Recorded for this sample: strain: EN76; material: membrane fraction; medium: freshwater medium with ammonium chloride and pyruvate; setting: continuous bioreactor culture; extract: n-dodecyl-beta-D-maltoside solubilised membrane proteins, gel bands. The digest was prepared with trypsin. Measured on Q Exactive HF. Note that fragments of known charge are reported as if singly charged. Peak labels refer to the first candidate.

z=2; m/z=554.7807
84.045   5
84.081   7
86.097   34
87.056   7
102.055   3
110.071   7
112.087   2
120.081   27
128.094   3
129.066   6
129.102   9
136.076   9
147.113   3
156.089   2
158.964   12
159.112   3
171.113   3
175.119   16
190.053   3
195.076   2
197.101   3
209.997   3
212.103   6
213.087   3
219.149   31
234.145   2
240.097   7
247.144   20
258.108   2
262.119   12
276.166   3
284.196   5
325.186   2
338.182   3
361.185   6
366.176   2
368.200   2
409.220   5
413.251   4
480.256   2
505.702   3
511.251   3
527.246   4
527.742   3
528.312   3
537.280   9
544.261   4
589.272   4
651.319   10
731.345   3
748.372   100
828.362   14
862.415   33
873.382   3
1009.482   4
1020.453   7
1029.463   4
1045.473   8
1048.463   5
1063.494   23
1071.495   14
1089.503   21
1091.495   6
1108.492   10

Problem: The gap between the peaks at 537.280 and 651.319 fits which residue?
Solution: Taking the difference yields 114.039, in agreement with asparagine (N), residue mass 114.043.

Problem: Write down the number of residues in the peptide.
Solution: Residue count: 10.

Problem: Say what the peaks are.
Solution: y7 at 748.372; y8 at 862.415; a2 at 219.149; F immonium at 120.081; b2 at 247.144; y1 at 175.119; FN internal at 262.119; y6 at 651.319; Y immonium at 136.076; y5 at 537.280; N immonium at 87.056; NP internal at 212.103; GA internal at 129.066; b3 at 361.185; y3 at 409.220; y9 at 1009.482; y7-NH3 at 731.345; y2 at 338.182; y7-NH3 2+ at 366.176; R-NH3 immonium at 112.087; y4 at 480.256

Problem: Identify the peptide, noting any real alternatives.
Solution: VFNPNGAAYR [secure, 99%]

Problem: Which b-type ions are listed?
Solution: b2 and b3.

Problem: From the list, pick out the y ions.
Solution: y1, y2, y3, y4, y5, y6, y7, y8 and y9.

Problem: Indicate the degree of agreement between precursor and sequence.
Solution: Error in ppm: +0.6 (calculated m/z 554.7803).